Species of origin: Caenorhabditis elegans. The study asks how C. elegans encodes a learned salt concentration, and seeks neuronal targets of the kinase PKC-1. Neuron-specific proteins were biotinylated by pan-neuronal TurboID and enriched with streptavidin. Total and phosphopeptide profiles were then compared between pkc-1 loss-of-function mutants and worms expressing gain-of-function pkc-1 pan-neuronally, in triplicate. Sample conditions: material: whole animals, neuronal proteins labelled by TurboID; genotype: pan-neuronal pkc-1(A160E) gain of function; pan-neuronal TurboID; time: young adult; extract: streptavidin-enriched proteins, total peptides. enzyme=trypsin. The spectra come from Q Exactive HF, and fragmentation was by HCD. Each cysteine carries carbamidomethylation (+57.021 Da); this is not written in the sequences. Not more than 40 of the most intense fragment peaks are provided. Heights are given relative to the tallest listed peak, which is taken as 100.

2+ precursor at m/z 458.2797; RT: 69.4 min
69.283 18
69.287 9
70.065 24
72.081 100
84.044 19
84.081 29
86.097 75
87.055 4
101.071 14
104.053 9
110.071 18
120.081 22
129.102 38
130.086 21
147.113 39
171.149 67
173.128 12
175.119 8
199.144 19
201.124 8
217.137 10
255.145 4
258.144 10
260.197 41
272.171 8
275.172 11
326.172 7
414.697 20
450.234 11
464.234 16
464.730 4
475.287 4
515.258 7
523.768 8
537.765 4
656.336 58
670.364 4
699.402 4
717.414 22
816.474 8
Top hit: VVEITVQK
P(correct): 0.99
Could also be: none
PTMs: none
Elemental formula: C41H74N10O13
Matched intensity: 61%
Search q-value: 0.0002
Protein: Co-chaperone protein daf-41 (daf-41, Q23280)
Residues: 72-79
Organism: Caenorhabditis elegans
Precursor neutral mass: 914.545 Da
Residues the ladder does not order: E3-I4, T5-V6
Marked peaks:
mz,ion
72.08,Imm-V
84.04,Imm-E-H2O
84.08,Imm-K-NH3
86.10,Imm-L/I
101.07,Imm-Q
129.10,y1-H2O
130.09,y1-NH3
147.11,y1
171.15,a2
173.13,TV-CO internal
199.14,b2
201.12,TV internal
258.14,y2-NH3
275.17,y2
475.29,y4
699.40,y6-H2O
717.41,y6